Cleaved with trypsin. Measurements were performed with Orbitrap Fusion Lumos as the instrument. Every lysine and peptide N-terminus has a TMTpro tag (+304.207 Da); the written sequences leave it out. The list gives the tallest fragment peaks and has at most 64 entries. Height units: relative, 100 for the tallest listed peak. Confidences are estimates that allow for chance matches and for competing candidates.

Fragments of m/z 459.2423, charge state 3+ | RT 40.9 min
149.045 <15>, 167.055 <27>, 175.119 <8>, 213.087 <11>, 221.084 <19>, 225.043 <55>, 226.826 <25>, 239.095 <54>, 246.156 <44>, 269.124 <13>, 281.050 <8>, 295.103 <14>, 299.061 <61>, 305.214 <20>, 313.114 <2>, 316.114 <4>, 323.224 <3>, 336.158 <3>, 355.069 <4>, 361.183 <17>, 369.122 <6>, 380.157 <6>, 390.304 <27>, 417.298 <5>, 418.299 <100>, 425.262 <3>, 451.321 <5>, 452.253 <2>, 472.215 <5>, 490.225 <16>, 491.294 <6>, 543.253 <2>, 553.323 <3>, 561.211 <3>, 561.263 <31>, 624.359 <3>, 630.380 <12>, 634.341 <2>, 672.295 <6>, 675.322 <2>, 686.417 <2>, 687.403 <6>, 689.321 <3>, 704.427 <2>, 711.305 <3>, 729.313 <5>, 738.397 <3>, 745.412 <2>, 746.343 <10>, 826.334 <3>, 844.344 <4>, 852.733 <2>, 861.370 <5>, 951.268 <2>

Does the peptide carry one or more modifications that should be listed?
No, none to report.

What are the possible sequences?
IPDGQAEDAR
Confidence in the match: 99%
Runners-up: nothing close

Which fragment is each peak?
  175.119 y1
  246.156 y2
  361.183 y3
  490.225 y4
  561.263 y5
  689.321 y6
  746.343 y7
  861.370 y8
  418.299 b1
  630.380 b3
  687.403 b4
  472.215 y4-H2O
  543.253 y5-H2O
  672.295 y6-NH3
  336.158 y6-H2O²⁺
  729.313 y7-NH3
  844.344 y8-NH3
  390.304 a1
  213.087 int PD
  316.114 int AED
  305.214 cleaved tag

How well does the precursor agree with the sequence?
The error is -1.0 ppm relative to the theoretical m/z of 459.2427.

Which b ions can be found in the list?
b1, b3 and b4.